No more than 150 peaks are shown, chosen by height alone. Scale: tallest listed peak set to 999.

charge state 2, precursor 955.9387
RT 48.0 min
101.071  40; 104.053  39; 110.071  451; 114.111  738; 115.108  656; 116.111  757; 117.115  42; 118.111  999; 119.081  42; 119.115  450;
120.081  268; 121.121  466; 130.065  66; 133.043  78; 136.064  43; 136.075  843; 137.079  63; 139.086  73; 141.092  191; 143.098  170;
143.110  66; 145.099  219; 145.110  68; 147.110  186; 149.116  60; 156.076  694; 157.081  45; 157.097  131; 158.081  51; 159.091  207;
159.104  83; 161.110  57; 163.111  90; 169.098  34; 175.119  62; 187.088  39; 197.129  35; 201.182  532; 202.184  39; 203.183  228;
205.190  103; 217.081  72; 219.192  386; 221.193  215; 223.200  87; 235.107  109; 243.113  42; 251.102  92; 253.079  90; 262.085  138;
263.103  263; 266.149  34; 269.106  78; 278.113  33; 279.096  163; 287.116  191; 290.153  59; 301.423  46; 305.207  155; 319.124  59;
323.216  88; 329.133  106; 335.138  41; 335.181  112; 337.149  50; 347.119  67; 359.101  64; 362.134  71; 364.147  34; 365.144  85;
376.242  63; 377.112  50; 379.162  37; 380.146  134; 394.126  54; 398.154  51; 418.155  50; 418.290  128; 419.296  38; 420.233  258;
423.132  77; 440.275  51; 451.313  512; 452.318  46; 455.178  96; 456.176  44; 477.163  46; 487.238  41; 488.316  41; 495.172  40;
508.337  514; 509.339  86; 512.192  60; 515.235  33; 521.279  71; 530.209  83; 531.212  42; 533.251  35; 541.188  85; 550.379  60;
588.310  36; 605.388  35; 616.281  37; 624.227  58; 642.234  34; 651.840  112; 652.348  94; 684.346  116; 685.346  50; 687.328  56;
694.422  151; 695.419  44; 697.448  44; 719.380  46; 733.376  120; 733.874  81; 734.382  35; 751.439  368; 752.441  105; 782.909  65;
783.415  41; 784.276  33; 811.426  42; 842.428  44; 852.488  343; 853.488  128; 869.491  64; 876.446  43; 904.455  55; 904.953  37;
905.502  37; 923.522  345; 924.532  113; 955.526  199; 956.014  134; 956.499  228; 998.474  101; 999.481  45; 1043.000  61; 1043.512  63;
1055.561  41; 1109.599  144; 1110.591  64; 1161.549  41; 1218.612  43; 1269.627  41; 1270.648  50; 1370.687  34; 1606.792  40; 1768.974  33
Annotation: y1 451.31; y2 508.34; y3 694.42; y4 751.44; y5 852.49; y6 923.52; y7 1109.60; y8 1269.63; y9 1370.69; b2 263.10; b4 541.19; b5 642.23; y6-18 905.50; b5-18 624.23; a2 235.11; internal-DTC(+57.02)-18 359.10; internal-YDT-18 362.13; internal-DTC(+57.02) 377.11; internal-YDT 380.15; internal-DYD 394.13; internal-C(+57.02)WA 418.16; internal-DYDT 495.17; imm. C(cam) 133.04; imm. Y 136.08; imm. W 159.09; tag reporter 114.11; tag reporter 115.11; tag reporter 116.11; tag reporter 117.12; tag reporter 118.11; tag reporter 119.12; tag reporter 121.12; imm. Y iso1 137.08; y1 iso1 452.32; y2 iso1 509.34; y3 iso1 695.42; y4 iso1 752.44; y5 iso1 853.49; y6 iso1 924.53
Possible sequences: {"FDYDTC(+57.02)WATGWGK(+304.21)": 0.99}
PTMs: carbamidomethylation on C6 and an iTRAQ 8-plex tag on K13
Error: +0.9 ppm
Share of listed intensity explained: 47%
Bond coverage: 10 of 12
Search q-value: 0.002

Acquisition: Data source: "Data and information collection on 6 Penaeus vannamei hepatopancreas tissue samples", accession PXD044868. Taxonomy: Penaeus vannamei. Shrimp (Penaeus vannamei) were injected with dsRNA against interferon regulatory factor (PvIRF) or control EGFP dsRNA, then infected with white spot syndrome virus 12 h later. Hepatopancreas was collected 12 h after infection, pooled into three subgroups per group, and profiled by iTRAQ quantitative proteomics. Sample details: material: hepatopancreas; treatment: white spot syndrome virus infection; time: 12 h post infection. Digestion of the proteins employed trypsin. MS instrument: Q Exactive HF.